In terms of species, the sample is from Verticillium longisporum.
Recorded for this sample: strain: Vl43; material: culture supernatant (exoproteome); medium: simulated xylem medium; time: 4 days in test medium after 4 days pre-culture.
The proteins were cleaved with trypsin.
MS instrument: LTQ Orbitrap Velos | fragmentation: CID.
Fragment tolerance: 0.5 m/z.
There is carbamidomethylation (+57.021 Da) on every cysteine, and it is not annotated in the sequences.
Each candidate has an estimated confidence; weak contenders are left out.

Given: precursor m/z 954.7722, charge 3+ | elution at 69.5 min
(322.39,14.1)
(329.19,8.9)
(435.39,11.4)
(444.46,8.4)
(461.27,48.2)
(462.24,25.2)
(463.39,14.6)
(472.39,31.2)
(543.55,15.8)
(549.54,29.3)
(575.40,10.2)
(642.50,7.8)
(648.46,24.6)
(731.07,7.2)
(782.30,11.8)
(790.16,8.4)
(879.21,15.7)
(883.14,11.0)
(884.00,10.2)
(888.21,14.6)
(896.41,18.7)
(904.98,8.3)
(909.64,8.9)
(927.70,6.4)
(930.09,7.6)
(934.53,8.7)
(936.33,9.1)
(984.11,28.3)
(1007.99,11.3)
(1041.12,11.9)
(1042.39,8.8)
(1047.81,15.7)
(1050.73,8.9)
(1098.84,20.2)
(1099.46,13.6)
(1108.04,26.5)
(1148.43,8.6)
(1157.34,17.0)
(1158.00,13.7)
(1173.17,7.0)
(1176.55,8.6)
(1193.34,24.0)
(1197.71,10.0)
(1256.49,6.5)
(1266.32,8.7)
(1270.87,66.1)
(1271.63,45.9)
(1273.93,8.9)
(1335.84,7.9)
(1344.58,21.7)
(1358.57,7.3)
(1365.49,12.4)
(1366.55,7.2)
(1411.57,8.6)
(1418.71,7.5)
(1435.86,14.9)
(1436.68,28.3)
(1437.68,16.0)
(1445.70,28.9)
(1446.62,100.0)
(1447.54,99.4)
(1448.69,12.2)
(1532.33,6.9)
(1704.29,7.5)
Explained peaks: {"y2 +FR": 322.39, "y3 +L": 435.39, "y4 +N": 549.54, "y5 +V": 648.46, "y9": 1050.73, "y10 +F": 1197.71, "y17 2+": 984.11, "y18 2+ +N": 1041.12, "b6": 782.30, "b7 +N": 896.41, "b17 2+": 1007.99, "b19 2+ +SL": 1108.04, "b20 2+ +V": 1158.00, "b22 2+ +NL": 1270.87, "y15-H2O 2+": 883.14, "b10-NH3": 1176.55, "b23 2+ or y22 2+": 1344.58}
Best match: SSNCWFNPSIDDELFSDSLVNLFR [90%]
Modified residues: only the fixed ones; Molecular formula: C127H184N32O42S; Matched intensity: 28%; Cleavages seen: 9 of 23; Species: Verticillium longisporum; Precursor neutral mass: 2861.295 Da; Order not shown by the fragments: S1-F6, P8-L14, S16-D17, S18-L19, F23-R24